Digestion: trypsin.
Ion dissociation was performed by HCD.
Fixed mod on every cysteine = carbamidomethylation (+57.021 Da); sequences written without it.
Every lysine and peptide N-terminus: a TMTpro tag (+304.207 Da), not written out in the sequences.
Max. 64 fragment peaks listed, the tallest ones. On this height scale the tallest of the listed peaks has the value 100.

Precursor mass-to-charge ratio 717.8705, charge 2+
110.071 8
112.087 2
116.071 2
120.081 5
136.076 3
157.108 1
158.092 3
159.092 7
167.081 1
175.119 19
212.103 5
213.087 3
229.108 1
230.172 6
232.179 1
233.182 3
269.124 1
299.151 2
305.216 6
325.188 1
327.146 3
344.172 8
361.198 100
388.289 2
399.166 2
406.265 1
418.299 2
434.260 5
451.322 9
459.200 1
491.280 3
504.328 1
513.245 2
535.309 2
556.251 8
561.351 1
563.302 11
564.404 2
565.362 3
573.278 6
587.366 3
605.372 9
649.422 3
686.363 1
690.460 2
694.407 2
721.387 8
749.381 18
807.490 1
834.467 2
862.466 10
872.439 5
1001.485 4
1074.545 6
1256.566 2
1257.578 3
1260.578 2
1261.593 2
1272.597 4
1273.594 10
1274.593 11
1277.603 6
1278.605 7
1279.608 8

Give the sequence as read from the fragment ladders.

The 2+ precursor at m/z 717.8705 corresponds to a neutral mass of 1433.726 Da.

y ladder from the C-terminus, baseline water + proton = 19.018:
y1 175.119: +156.101 = R
y2 361.198: +186.079 = W
y4 573.278: +212.080 = possibly D + P
y5 686.363: +113.085 = L/I
y6 872.439: +186.076 = W
y7 1001.485: +129.046 = E
From the last y ion to the intact peptide (MH+): 433.25 = E with the terminal +304.21

b fragments, read from the N-terminus, starting with one proton (1.007):
b1 434.260: +433.253 = E with the terminal +304.21
b2 563.302: +129.042 = E
b3 749.381: +186.079 = W
b4 862.466: +113.085 = L/I
b6 1074.545: +212.079 = possibly D + P
(MH+ - H2O) less the final b ion: 342.18 = possibly R + W

These steps get as far as EEWL[212.079 Da]WR, leaving the gaps open. L = Leu or Ile.

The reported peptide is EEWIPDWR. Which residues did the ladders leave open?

212.079 = PD (calculated 212.080)
Its calculated mass is 1433.726 Da, and the precursor gives 1433.726.

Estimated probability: 99%
What each peak is: 112.087: imm(R-NH3), 157.108: y(1)-H2O, 158.092: y(1)-NH3, 159.092: imm(W), 175.119: y(1), 213.087: int(PD), 305.216: intact tag, 344.172: y(2)-NH3, 361.198: y(2), 399.166: int(PDW), 406.265: a(1), 434.260: b(1), 459.200: y(3)-NH3, 535.309: a(2), 556.251: y(4)-NH3, 563.302: b(2), 573.278: y(4), 686.363: y(5), 721.387: a(3), 749.381: b(3), 834.467: a(4), 862.466: b(4), 872.439: y(6), 1001.485: y(7), 1074.545: b(6)